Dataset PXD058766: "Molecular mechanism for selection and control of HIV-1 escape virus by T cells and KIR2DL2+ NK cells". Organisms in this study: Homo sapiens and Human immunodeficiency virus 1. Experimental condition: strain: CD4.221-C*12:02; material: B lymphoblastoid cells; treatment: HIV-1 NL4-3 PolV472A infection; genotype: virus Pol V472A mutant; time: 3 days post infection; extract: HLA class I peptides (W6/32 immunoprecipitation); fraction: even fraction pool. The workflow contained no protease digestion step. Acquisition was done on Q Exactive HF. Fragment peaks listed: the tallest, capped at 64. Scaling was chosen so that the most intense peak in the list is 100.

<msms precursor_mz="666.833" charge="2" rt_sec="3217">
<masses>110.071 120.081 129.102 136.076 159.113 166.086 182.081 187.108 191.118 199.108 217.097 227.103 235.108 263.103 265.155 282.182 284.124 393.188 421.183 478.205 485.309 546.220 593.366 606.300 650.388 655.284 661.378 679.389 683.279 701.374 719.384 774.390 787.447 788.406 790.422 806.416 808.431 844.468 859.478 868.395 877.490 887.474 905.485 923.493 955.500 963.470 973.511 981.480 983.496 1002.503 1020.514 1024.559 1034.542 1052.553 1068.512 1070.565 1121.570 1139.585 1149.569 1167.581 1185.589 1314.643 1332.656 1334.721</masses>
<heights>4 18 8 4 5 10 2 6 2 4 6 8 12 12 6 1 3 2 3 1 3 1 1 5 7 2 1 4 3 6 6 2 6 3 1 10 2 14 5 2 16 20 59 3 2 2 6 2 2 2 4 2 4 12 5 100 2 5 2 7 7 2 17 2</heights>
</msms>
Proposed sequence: FDPEGHGKISVF (prob. 99%)
Chemical formula: C62H89N15O18
Matched intensity: 62%
Bonds covered: 11 of 11
Species: Homo sapiens
Measured neutral mass: 1331.651 Da
Residues whose order the peaks leave open: none
Labelled peaks:
y1+	166.086
y2+	265.155
y5+	593.366
y6+	650.388
y7+	787.447
y8+	844.468
y9+	973.511
y10+	1070.565
y11+	1185.589
b2+	263.103
b5+	546.220
b6+	683.279
b8+	868.395
b9+	981.480
b10+	1068.512
b11+	1167.581
y9-H2O+	955.500
y10-H2O+	1052.553
b9-H2O+	963.470
b11-H2O+	1149.569
a2+	235.108
a6+	655.284
a11+	1139.585
p+	1332.656
internal SV-CO	159.113
internal SV	187.108
internal PE-CO	199.108
internal PE	227.103
internal PEG	284.124
internal PEGH	421.183
internal PEGHG	478.205
internal PEGHGK	606.300
immonium H	110.071
immonium F	120.081